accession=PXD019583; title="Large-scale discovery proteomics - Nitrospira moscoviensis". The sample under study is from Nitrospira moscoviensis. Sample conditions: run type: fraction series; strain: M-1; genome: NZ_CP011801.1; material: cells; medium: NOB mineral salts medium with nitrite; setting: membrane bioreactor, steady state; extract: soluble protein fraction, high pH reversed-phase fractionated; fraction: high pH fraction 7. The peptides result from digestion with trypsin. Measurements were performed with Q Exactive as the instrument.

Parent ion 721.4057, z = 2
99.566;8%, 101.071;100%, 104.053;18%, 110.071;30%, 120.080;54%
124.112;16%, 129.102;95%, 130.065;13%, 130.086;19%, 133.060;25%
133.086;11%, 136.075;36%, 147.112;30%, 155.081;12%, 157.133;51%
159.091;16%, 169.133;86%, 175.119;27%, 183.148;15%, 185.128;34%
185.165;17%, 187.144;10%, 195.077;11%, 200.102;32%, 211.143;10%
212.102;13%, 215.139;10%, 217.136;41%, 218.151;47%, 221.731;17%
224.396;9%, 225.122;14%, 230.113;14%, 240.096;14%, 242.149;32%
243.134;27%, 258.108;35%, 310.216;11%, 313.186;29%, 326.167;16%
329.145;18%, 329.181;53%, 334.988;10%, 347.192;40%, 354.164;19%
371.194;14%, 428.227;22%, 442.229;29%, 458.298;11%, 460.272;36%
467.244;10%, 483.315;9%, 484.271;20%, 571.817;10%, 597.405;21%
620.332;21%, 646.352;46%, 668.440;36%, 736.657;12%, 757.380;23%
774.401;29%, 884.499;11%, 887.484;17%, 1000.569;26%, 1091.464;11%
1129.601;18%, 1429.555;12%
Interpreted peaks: y1 +K at 147.112, y2 +A at 218.151, y3 +E at 347.192, y4 +I at 460.272, y5 +W at 646.352, y6 +Q at 774.401, y7 +L at 887.484, y8 +L at 1000.569, b2 +LA at 185.128, b3 +Q at 313.186, b4 +E at 442.229, y1-H2O at 129.102, y1-NH3 at 130.086, y3-H2O at 329.181, y6-NH3 at 757.380, y10-H2O++ at 620.332, a2 at 157.133, AQE internal at 329.145, QEL internal at 371.194, LQW internal at 428.227, QELL internal at 484.271, immonium Q at 101.071, immonium W at 159.091
Top hit: LAQELLQWIEAK [99%]
Modified residues: none; Error: -0.6 ppm; Cleavages seen: 10 of 11; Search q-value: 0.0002; Protein match: Putative (Glutamate-ammonia-ligase) adenylyltransferase, subunit A (Modular protein) (NITMOv2_1289, A0A0K2GAU2); Location: 510-521; Taxon: Nitrospira moscoviensis; Precursor neutral mass: 1440.797 Da; Residues whose order the peaks leave open: L1-A2